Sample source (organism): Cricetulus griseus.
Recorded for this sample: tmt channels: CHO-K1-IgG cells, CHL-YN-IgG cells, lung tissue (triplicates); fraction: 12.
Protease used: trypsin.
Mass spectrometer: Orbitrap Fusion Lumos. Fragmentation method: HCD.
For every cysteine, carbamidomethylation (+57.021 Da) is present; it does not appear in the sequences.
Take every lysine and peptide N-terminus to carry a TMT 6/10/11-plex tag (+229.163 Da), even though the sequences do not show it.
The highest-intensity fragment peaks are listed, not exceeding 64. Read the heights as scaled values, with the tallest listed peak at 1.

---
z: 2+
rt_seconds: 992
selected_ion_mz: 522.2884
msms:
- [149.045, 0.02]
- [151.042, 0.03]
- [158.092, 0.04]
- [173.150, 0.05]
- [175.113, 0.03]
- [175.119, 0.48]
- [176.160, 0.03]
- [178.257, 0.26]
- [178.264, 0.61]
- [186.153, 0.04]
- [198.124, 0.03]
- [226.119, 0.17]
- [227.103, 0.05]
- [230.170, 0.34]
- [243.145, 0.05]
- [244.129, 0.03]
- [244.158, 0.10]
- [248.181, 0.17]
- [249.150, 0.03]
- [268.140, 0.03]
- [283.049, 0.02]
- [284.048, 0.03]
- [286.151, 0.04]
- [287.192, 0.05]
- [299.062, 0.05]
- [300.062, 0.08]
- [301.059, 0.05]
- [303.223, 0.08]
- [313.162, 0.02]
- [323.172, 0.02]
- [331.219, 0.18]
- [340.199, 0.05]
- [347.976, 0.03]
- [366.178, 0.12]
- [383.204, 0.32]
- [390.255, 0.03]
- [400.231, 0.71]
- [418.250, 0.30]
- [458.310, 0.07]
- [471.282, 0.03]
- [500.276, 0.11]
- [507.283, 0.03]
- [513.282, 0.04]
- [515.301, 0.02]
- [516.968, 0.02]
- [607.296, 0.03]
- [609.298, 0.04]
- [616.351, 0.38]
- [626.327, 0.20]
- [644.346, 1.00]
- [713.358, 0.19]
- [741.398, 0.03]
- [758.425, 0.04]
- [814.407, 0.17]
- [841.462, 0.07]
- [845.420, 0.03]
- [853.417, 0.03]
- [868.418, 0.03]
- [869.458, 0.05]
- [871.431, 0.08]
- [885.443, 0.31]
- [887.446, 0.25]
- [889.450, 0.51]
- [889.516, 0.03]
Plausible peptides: {"TSPEPQR": "99%"}
Precursor mass error: +1.2 ppm
Share of listed intensity explained: 56%
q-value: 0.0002
Measured neutral mass: 1042.562 Da
Fragment ions: {"y1-NH3": 158.092, "y1": 175.119, "internal PQ-CO": 198.124, "internal PQ": 226.119, "internal PE": 227.103, "intact tag": 230.170, "y2-NH3": 286.151, "a1": 303.223, "b1": 331.219, "y3-NH3": 383.204, "a2": 390.255, "y3": 400.231, "b2": 418.250, "precursor-H2O²⁺": 513.282, "b3": 515.301, "y5-NH3": 609.298, "a4": 616.351, "y5": 626.327, "b4": 644.346, "y6": 713.358, "b5": 741.398, "a6": 841.462, "b6": 869.458}